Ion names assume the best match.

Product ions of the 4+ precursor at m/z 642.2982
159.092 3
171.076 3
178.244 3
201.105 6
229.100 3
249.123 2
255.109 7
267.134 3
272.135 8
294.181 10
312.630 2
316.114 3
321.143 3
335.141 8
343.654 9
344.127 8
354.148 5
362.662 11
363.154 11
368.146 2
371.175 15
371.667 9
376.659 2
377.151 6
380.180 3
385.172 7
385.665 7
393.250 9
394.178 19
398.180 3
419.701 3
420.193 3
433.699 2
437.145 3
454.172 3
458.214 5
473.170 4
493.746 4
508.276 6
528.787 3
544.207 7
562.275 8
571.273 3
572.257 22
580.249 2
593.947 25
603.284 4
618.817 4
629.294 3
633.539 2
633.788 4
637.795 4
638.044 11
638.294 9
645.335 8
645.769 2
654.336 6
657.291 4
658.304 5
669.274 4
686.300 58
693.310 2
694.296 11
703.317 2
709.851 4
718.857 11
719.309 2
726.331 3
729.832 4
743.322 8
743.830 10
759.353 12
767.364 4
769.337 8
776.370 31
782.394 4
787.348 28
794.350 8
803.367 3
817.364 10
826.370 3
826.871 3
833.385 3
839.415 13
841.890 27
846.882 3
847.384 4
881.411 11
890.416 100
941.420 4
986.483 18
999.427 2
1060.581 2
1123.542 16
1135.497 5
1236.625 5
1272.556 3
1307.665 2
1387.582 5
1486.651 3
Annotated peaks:
294.181 y2 +FK
393.250 y3 +V
508.276 y4 +D
645.335 y5 +H
782.394 y6 +H
839.415 y7 +G
986.483 y8 +F
493.746 y8^2
1123.542 y9 +H
562.275 y9^2
1236.625 y10 +L
618.817 y10^2
1307.665 y11 +A
654.336 y11^2
718.857 y12^2 +E
776.370 y13^2 +D
841.890 y14^2 +M
890.416 y15^2 +P
593.947 y15^3
272.135 b2 +DR
458.214 b3 +W
572.257 b4 +N
686.300 b5 +N
343.654 b5^2
787.348 b6 +T
394.178 b6^2
709.851 y12-18^2
767.364 y13-18^2
881.411 y15-18^2
255.109 b2-17
669.274 b5-17
335.141 b5-17^2
769.337 b6-18
385.172 b6-18^2
385.665 b6-17^2
433.699 b7-18^2
658.304 a5
759.353 a6
637.795 precursor-18^4
638.044 precursor-17^4
201.105 int(PM-28)
229.100 int(PM)
316.114 int(DEA)
344.127 int(PMD)
473.170 int(PMDE)
544.207 int(PMDEA)
571.273 int(RWNN)
657.291 int(PMDEAL)
159.092 immonium W
638.294 precursor-17^4+i
Best candidate: DRWNNTPMDEALHFGHHDVFK
P(correct): 99%
Monoisotopic mass: 2565.1608 Da
Precursor mass error: +1.1 ppm
Matched intensity: 73%
Bond coverage: 18 of 20
Observed mass: 2565.164 Da
Residues the ladder does not order: D1-R2, F20-K21

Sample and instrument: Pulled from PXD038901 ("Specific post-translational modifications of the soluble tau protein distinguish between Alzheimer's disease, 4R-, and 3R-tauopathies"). Sample organism: Homo sapiens. Protease for the digest: trypsin. Run on Orbitrap Fusion Lumos, fragmented with HCD.